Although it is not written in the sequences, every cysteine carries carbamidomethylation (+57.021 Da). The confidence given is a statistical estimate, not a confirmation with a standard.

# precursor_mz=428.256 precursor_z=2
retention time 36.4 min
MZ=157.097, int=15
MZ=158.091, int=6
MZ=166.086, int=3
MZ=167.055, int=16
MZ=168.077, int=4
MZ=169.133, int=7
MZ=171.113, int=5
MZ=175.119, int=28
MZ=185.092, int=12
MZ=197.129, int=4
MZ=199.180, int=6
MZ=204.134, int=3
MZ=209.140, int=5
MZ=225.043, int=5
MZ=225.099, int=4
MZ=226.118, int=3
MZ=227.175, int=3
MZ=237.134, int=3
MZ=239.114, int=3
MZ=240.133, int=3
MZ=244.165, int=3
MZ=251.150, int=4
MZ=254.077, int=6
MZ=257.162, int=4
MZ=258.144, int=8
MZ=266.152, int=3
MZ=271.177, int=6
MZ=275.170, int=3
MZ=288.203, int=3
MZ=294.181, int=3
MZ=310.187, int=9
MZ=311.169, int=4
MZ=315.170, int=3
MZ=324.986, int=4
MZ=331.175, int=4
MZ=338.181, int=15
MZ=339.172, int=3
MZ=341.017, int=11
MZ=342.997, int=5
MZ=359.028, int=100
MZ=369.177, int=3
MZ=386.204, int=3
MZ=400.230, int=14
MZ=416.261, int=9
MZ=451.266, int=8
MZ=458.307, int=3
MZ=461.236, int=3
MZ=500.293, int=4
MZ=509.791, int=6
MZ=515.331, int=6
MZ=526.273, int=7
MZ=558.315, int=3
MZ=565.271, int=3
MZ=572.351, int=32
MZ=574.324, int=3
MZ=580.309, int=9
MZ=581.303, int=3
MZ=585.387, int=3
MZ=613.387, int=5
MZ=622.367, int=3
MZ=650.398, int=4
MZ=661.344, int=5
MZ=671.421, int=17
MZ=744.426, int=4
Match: SPVGVGALR
Confidence: 0.99
Other candidates: none in contention
Theoretical neutral mass: 854.4974 Da
Intensity explained: 28%
Bond coverage: 6 of 8
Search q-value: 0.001
Neutral mass: 854.497 Da
Residues the ladder does not order: S1-P2, G6-A7
Identified fragments:
572.351 → y6
175.119 → y1
671.421 → y7
157.097 → a2
185.092 → b2
416.261 → y4
158.091 → y1-NH3
271.177 → y2-NH3
515.331 → y5
288.203 → y2
266.152 → b3-H2O

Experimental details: Hemocyte protein extracted in Tris buffer with PMSF and protease inhibitors (with or without 0.2% SDS), TCA/acetone precipitation, trypsin digestion, ZipTip desalting, 120 min LC gradient on Q Exactive Orbitrap. Sample conditions: organism: Eulimnogammarus verrucosus; material: hemocytes. Peptides were generated by digestion with trypsin. Which instrument? Q Exactive.